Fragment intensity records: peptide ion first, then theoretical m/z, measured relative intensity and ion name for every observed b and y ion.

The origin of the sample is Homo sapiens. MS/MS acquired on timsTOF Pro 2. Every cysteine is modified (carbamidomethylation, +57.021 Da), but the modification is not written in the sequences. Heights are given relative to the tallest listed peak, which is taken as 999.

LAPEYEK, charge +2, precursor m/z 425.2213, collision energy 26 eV
mz[276.155]=344 (y2)
mz[439.219]=313 (y3)
mz[568.261]=727 (y4)
mz[665.314]=999 (y5)
mz[736.351]=458 (y6)

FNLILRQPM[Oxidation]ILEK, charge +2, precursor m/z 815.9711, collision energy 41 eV
mz[276.155]=666 (y2)
mz[375.203]=900 (b3)
mz[389.239]=720 (y3)
mz[488.287]=585 (b4)
mz[502.324]=315 (y4)
mz[601.371]=621 (b5)
mz[649.359]=666 (y5)
mz[746.412]=747 (y6)
mz[757.472]=747 (b6)
mz[885.531]=513 (b7)
mz[1030.571]=189 (y8)
mz[1143.655]=999 (y9)

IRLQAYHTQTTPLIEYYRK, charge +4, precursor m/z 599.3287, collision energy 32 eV
mz[270.192]=156 (b2)
mz[303.214]=228 (y2)
mz[379.695]=52 (y5(2+))
mz[436.237]=273 (y6(2+))
mz[441.751]=251 (b7(2+))
mz[466.277]=212 (y3)
mz[492.275]=373 (b8(2+))
mz[492.779]=325 (y7(2+))
mz[511.335]=210 (b4)
mz[541.306]=255 (y8(2+))
mz[556.304]=174 (b9(2+))
mz[582.372]=205 (b5)
mz[606.828]=242 (b10(2+))
mz[629.341]=436 (y4)
mz[657.352]=563 (b11(2+))
mz[705.878]=201 (b12(2+))
mz[706.383]=142 (y11(2+))
mz[745.436]=147 (b6)
mz[758.383]=999 (y5)
mz[762.420]=282 (b13(2+))
mz[825.436]=120 (y13(2+))
mz[871.467]=543 (y6)
mz[882.494]=142 (b7)
mz[883.483]=179 (b15(2+))
mz[983.542]=95 (b8)
mz[984.551]=187 (y7)
mz[1081.604]=117 (y8)
mz[1111.601]=111 (b9)
mz[1283.699]=50 (y10)
mz[1313.696]=54 (b11)

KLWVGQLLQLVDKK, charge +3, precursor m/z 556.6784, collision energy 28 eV
mz[275.208]=393 (y2)
mz[356.711]=913 (b6(2+))
mz[390.235]=461 (y3)
mz[413.253]=692 (b7(2+))
mz[422.269]=570 (y7(2+))
mz[428.266]=538 (b3)
mz[478.811]=163 (y8(2+))
mz[489.303]=520 (y4)
mz[527.334]=393 (b4)
mz[533.824]=416 (b9(2+))
mz[542.840]=348 (y9(2+))
mz[571.351]=335 (y10(2+))
mz[584.355]=461 (b5)
mz[590.366]=484 (b10(2+))
mz[602.387]=280 (y5)
mz[620.885]=448 (y11(2+))
mz[697.414]=407 (b12(2+))
mz[712.414]=999 (b6)
mz[713.924]=506 (y12(2+))
mz[730.446]=479 (y6)
mz[770.466]=628 (y13(2+))
mz[825.498]=669 (b7)
mz[843.530]=570 (y7)
mz[938.582]=348 (b8)
mz[956.614]=389 (y8)
mz[1066.641]=339 (b9)
mz[1141.694]=448 (y10)
mz[1179.725]=235 (b10)

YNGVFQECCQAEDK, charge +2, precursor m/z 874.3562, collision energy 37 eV
mz[262.140]=242 (y2)
mz[278.114]=407 (b2)
mz[335.135]=810 (b3)
mz[391.182]=343 (y3)
mz[434.203]=999 (b4)
mz[462.219]=459 (y4)
mz[581.272]=512 (b5)
mz[590.278]=417 (y5)
mz[709.330]=172 (b6)
mz[750.309]=245 (y6)
mz[838.373]=445 (b7)
mz[910.339]=775 (y7)
mz[998.404]=210 (b8)
mz[1039.382]=543 (y8)
mz[1158.434]=112 (b9)
mz[1167.441]=407 (y9)
mz[1286.493]=168 (b10)
mz[1314.509]=554 (y10)
mz[1357.530]=214 (b11)
mz[1413.577]=84 (y11)
mz[1470.599]=168 (y12)
mz[1486.573]=231 (b12)
mz[1601.599]=228 (b13)

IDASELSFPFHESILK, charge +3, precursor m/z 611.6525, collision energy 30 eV
mz[229.118]=270 (b2)
mz[387.187]=400 (b4)
mz[437.245]=280 (y7(2+))
mz[460.313]=615 (y4)
mz[485.771]=699 (y8(2+))
mz[516.230]=450 (b5)
mz[559.306]=619 (y9(2+))
mz[589.356]=564 (y5)
mz[602.822]=869 (y10(2+))
mz[629.314]=345 (b6)
mz[659.364]=515 (y11(2+))
mz[723.885]=595 (y12(2+))
mz[726.414]=45 (y6)
mz[767.401]=689 (y13(2+))
mz[802.920]=999 (y14(2+))
mz[860.433]=774 (y15(2+))
mz[863.415]=639 (b8)
mz[873.483]=205 (y7)
mz[970.536]=430 (y8)
mz[1117.604]=599 (y9)
mz[1204.636]=190 (y10)
mz[1317.720]=140 (y11)
mz[1446.763]=250 (y12)

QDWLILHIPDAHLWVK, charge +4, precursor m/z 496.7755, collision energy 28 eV
mz[377.224]=727 (y6(2+))
mz[430.172]=367 (b3)
mz[432.261]=702 (y3)
mz[483.264]=847 (y8(2+))
mz[543.256]=487 (b4)
mz[545.345]=461 (y4)
mz[682.404]=474 (y5)
mz[753.441]=632 (y6)
mz[777.961]=386 (y13(2+))
mz[868.468]=500 (y7)
mz[965.520]=999 (y8)
mz[1078.604]=600 (y9)
mz[1328.747]=670 (y11)

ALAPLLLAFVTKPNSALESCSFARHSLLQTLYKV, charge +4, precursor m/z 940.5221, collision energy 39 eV
mz[466.302]=659 (b5)
mz[579.386]=795 (b6)
mz[692.471]=999 (b7)
mz[725.445]=960 (b14(2+))
mz[763.508]=504 (b8)
mz[788.454]=970 (y13(2+))
mz[910.576]=621 (b9)
mz[1009.644]=388 (b10)
mz[1020.023]=989 (y17(2+))
mz[1076.565]=437 (y18(2+))
mz[1110.692]=621 (b11)
mz[1155.599]=718 (y20(2+))
mz[1238.787]=87 (b12)
mz[1261.147]=398 (y22(2+))
mz[1375.718]=543 (y24(2+))
mz[1425.253]=776 (y25(2+))
mz[1498.787]=466 (y26(2+))

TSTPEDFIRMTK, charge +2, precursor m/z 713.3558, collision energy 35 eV
mz[290.135]=335 (b3)
mz[379.201]=489 (y3)
mz[387.187]=654 (b4)
mz[516.230]=433 (b5)
mz[535.302]=469 (y4)
mz[631.257]=360 (b6)
mz[648.386]=999 (y5)
mz[795.455]=484 (y6)
mz[891.409]=340 (b8)
mz[910.482]=726 (y7)
mz[1039.524]=623 (y8)
mz[1047.510]=175 (b9)
mz[1136.577]=819 (y9)
mz[1178.551]=330 (b10)
mz[1237.625]=494 (y10)
mz[1279.599]=134 (b11)

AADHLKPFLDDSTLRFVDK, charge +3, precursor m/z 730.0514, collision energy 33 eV
mz[258.108]=912 (b3)
mz[262.140]=331 (y2)
mz[361.208]=703 (y3)
mz[395.167]=453 (b4)
mz[440.737]=848 (b8(2+))
mz[483.274]=500 (y8(2+))
mz[497.279]=999 (b9(2+))
mz[508.251]=604 (b5)
mz[540.788]=517 (y9(2+))
mz[554.793]=656 (b10(2+))
mz[612.306]=720 (b11(2+))
mz[636.346]=656 (b6)
mz[706.346]=209 (b13(2+))
mz[776.904]=900 (y13(2+))
mz[777.462]=331 (y6)
mz[840.939]=743 (b15(2+))
mz[840.951]=796 (y14(2+))
mz[880.468]=314 (b8)
mz[897.493]=563 (y15(2+))
mz[914.473]=511 (b16(2+))
mz[964.007]=453 (b17(2+))
mz[965.541]=250 (y8)
mz[1021.521]=459 (b18(2+))
mz[1023.536]=953 (y17(2+))
mz[1059.055]=668 (y18(2+))
mz[1108.579]=633 (b10)
mz[1308.679]=395 (y11)
mz[1455.748]=64 (y12)